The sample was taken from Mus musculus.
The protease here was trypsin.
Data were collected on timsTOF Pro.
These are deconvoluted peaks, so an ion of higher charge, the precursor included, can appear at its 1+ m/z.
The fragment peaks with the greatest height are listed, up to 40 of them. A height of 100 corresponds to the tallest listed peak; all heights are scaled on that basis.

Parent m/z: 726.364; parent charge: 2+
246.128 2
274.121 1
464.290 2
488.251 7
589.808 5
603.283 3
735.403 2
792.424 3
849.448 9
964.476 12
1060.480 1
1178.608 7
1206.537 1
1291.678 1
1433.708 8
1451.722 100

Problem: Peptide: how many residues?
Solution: It contains 13 residues.

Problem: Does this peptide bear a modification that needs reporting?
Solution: Yes, this peptide carries carbamidomethylation on C1 and hydroxyisobutyrylation on K3.

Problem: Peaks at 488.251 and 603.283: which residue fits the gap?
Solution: The distance between the peaks is 115.032, which fits the residue mass of aspartate (D), 115.027.

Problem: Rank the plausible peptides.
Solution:
1. C(cam)LK(hib)DGGGDVAFVK: 0.90

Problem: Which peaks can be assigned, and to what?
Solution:
* 246.128 = a2
* 274.121 = b2
* 464.290 = y4
* 488.251 = b3
* 589.808 = y11++
* 603.283 = b4
* 735.403 = y7
* 792.424 = y8
* 849.448 = y9
* 964.476 = y10
* 1178.608 = y11
* 1206.537 = b11
* 1291.678 = y12
* 1451.722 = prec

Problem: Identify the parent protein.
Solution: Serotransferrin (Tf, Q921I1), residues 213 to 225 (shared; other genes: 1).